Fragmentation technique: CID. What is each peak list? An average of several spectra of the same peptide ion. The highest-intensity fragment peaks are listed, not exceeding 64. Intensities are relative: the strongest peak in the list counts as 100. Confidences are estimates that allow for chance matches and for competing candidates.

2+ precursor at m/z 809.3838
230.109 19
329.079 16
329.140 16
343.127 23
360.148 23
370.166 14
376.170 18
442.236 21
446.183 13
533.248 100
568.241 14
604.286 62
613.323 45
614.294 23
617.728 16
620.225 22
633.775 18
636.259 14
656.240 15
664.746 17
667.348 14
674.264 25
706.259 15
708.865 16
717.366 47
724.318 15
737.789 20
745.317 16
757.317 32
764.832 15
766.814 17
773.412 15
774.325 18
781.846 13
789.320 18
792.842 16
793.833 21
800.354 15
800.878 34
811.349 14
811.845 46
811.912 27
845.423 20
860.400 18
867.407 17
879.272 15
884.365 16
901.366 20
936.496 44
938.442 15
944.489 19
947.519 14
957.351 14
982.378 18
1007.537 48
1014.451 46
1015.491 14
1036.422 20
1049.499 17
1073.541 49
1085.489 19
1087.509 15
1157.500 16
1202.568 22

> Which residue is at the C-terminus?
Lysine (K).

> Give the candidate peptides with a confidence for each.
{"GPSSSEEVQLAPSDSK": "confident"}

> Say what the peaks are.
329.140 b4 | 533.248 y5 | 604.286 y6 | 656.240 b7-18 | 717.366 y7 | 800.354 precursor-18^2+ | 845.423 y8 | 901.366 b9 | 944.489 y9 | 1014.451 b10 | 1073.541 y10 | 1085.489 b11 | 1202.568 y11

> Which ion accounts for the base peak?
The m/z 533.248 peak is y5, meaning the last 5 residues (PSDSK), charge 1+.

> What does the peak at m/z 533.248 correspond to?
The identity of the m/z 533.248 peak is y5: the last 5 residues (PSDSK), charge 1+.